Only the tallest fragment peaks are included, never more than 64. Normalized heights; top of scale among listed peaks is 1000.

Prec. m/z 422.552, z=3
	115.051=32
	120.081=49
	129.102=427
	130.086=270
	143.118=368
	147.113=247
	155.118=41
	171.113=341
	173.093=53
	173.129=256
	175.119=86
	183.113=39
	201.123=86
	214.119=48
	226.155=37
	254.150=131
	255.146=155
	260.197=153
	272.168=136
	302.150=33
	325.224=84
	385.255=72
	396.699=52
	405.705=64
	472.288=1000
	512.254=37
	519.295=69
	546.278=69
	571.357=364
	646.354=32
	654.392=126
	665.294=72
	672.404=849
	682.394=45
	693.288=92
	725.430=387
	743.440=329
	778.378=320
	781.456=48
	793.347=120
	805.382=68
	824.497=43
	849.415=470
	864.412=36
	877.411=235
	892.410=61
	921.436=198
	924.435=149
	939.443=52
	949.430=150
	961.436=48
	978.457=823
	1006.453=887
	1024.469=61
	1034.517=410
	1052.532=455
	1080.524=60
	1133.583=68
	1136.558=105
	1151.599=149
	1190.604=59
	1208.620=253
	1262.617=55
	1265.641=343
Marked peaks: 147.113 [y1 +K] | 260.197 [y2 +I] | 939.443 [y9] | 1052.532 [y10 +L] | 1151.599 [y11 +V] | 1208.620 [y12 +G] | 115.051 [b2 +GG] | 214.119 [b3 +V] | 693.288 [b8] | 877.411 [b10 +IA] | 1006.453 [b11 +E] | 129.102 [y1-18] | 130.086 [y1-17] | 921.436 [y9-18] | 1034.517 [y10-18] | 1133.583 [y11-18] | 1190.604 [y12-18] | 665.294 [a8] | 849.415 [a10] | 978.457 [a11] | 1265.641 [precursor]
First choice: GGVLEAAGIAEIK + a calcium ion in place of two protons (+37.947 Da) (site open) - probable
Protein's organism: Trypanosoma brucei

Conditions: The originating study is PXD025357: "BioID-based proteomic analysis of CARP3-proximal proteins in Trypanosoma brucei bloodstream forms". The sample derives from Trypanosoma brucei. The sample: material: cells; time: bloodstream form. The sample was digested using trypsin. Spectrometer: Q Exactive. Multiply charged fragments may be listed at their singly charged m/z, since the data were charge-deconvoluted.